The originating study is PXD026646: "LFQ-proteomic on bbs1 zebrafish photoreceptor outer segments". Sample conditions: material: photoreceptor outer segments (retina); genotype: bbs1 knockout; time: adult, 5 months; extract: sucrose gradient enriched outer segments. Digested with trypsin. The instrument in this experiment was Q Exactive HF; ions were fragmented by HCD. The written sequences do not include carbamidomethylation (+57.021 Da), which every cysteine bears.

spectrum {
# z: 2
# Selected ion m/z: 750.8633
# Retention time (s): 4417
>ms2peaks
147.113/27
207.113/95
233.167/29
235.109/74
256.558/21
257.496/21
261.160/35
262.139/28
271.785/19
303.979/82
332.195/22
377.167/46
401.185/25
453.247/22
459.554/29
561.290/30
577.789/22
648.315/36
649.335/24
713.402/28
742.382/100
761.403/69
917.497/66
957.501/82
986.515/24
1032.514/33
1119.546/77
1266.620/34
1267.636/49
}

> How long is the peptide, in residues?
Length: 14 residues.

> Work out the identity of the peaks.
147.113 -> y1 +K | 561.290 -> y5 | 648.315 -> y6 +S | 761.403 -> y7 +L | 917.497 -> y9 +GV | 1032.514 -> y10 +D | 1119.546 -> y11 +S | 1266.620 -> y12 +F | 235.109 -> b2 +AY | 207.113 -> a2

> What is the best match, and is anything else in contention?
AYFSDGVLSGDELK
Assignment confidence: 99%